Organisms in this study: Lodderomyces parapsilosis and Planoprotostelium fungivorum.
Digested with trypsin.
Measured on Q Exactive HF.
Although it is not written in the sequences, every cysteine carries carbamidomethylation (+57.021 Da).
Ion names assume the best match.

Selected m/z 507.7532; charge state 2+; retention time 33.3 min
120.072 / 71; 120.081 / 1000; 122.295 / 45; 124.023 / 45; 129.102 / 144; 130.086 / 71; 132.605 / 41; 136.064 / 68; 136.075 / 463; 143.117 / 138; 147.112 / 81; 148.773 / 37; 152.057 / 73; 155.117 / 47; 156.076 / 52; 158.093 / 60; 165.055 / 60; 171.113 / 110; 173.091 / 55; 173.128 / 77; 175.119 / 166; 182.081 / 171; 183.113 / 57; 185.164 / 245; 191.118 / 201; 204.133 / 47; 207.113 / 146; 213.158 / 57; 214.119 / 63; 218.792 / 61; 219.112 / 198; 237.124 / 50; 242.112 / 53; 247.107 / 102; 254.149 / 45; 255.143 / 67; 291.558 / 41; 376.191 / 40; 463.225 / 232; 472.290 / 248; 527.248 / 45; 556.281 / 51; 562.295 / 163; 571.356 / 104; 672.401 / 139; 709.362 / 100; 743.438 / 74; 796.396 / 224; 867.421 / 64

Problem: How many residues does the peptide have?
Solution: Number of residues: 9.

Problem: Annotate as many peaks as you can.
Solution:
120.081: imm F
158.093: y1-NH3
175.119: y1
191.118: a2
219.112: b2
376.191: y3
463.225: y4
562.295: y5
709.362: y6
796.396: y7
867.421: y8

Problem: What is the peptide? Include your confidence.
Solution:
- FASFVSSNR | very high, 99%

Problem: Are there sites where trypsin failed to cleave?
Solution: No site was missed.